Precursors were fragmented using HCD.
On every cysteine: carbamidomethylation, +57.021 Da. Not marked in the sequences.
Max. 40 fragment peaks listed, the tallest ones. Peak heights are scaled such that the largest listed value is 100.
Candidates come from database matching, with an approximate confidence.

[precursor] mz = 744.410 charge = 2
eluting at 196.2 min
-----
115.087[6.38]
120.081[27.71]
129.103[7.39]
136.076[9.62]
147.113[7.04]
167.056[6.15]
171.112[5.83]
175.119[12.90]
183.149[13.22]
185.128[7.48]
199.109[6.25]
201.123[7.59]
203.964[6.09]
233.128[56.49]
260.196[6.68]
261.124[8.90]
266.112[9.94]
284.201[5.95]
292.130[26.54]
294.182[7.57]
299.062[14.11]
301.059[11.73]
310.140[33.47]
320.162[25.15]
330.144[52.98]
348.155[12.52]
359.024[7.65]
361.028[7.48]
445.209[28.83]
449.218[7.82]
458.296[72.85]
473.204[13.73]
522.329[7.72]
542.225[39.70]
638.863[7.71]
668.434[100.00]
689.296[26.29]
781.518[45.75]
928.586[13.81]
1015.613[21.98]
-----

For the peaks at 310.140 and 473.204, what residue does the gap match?
Gap 163.064: tyrosine (Y), residue mass 163.063.

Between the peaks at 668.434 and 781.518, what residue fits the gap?
A gap of 113.084 fits leucine or isoleucine (L/I), residue mass 113.084.

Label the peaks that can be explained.
120.081 (imm F), 129.103 (y1-H2O), 136.076 (imm Y), 147.113 (y1), 171.112 (int(TP-CO)), 199.109 (int(TP)), 233.128 (int(PY-CO)), 260.196 (y2), 261.124 (int(PY)), 292.130 (b3-H2O), 310.140 (b3), 330.144 (int(PYS-H2O)), 348.155 (int(PYS)), 445.209 (a4), 458.296 (y4), 473.204 (b4), 522.329 (int(PLPTI)), 542.225 (b5-H2O), 668.434 (y6), 689.296 (b6-H2O), 781.518 (y7), 928.586 (y8), 1015.613 (y9)

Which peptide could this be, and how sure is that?
[-17.0265]-QTPYSFLPLPTIK
ID confidence: secure, 99%

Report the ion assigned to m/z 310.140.
Ion: b3. m/z: 310.140. Corresponds to the first 3 residues (QTP), charge 1+.

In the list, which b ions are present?
b3 and b4.